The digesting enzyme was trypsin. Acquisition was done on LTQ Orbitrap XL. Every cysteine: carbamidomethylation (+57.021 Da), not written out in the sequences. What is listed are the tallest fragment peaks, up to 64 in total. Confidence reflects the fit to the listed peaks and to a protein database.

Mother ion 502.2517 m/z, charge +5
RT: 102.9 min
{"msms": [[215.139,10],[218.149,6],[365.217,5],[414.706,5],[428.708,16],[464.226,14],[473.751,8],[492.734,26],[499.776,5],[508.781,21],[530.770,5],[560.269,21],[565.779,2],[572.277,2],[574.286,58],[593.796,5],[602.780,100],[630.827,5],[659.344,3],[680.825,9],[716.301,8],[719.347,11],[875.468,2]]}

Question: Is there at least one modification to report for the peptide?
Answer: None to report.

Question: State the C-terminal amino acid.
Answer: Lysine [K].

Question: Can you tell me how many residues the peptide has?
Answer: 23 amino acid residues.

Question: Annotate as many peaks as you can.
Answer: 218.149 = y2, 365.217 = y3, 508.781 = y9^2, 572.277 = b5, 719.347 = b6, 428.708 = b7^2, 464.226 = b8^2, 492.734 = b9^2, 602.780 = b11^2, 680.825 = b13^2, 499.776 = y9-18^2, 565.779 = y10-17^2, 593.796 = y11-18^2, 215.139 = int TL

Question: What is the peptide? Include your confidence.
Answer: QRGTEFHAGYGVGMGKDHTLFAK
How sure: fairly high

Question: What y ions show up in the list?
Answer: y2, y3 and y9.